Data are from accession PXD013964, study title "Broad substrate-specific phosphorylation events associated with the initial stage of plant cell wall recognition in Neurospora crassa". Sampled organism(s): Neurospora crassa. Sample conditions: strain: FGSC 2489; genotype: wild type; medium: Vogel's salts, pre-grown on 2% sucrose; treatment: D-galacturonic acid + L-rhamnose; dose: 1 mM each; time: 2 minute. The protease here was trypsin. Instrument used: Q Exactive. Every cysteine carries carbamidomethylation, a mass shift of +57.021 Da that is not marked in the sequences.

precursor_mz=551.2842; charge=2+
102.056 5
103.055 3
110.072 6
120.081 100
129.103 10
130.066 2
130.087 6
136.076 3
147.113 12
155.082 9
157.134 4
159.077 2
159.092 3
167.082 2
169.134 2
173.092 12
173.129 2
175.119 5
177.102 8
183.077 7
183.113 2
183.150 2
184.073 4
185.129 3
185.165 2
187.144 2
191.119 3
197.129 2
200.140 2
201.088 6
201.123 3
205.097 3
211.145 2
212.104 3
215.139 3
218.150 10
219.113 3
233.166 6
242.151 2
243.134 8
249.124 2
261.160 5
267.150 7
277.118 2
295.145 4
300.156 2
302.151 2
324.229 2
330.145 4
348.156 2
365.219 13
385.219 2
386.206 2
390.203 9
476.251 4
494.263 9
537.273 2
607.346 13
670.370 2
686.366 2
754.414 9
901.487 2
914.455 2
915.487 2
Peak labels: y1 +K (147.113), y2 +A (218.150), y3 +F (365.219), y4 +E (494.263), y5 +L (607.346), y6 +F (754.414), y7 +F (901.487), b2 +EA (201.088), b3 +F (348.156), y1-H2O (129.103), y1-NH3 (130.087), y2-H2O (200.140), y2-NH3 (201.123), y4-H2O (476.251), b2-H2O (183.077), b3-H2O (330.145), a1 (102.056), a2 (173.092), internal AF-CO (191.119), internal LE-CO (215.139), internal AF (219.113), internal FL-CO (233.166), internal LE (243.134), internal EF-CO (249.124), internal FL (261.160), internal FF-CO (267.150), internal EF (277.118), internal FF (295.145), internal FLE (390.203), internal FFLE (537.273), imm F (120.081)
Plausible peptides:
#1 EAFFLEFAK (99%)
Calculated monoisotopic mass: 1100.5542 Da; Precursor mass error: -0.4 ppm; Matched intensity: 75%; Bonds covered: 7 of 8; Taxon: Neurospora crassa; Residues whose order the peaks leave open: E1-A2